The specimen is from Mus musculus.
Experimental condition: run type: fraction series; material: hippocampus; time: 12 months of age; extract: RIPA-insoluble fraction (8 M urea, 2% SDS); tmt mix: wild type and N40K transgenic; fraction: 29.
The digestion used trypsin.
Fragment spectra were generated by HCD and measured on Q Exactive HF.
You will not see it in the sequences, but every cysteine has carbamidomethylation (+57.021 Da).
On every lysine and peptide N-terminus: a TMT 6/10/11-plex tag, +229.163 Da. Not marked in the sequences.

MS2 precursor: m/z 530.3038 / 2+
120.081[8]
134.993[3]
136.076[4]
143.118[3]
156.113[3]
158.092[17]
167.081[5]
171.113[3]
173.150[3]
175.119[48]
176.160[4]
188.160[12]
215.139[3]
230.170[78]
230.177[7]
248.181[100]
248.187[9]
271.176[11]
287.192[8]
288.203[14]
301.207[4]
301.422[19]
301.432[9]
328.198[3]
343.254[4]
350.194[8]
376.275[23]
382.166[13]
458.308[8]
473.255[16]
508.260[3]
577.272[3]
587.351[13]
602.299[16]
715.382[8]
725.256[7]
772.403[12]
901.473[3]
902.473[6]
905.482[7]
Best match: GADELGLR [0.99]
Modified residues: only the fixed ones | Chemical formula: C42[13C]4H79N12[15N]O15 | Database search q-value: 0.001 | Protein match: Anoctamin-8 (Ano8, Q6PB70) | Location: 121-128 | Organism: Mus musculus | Order taken from the database: A2-D3
Ions assigned: {"175.119": "y1", "288.203": "y2", "458.308": "y4", "587.351": "y5", "287.192": "b1", "473.255": "b3", "602.299": "b4", "715.382": "b5", "772.403": "b6", "158.092": "y1-NH3", "271.176": "y2-NH3", "328.198": "y3-NH3", "230.170": "intact tag"}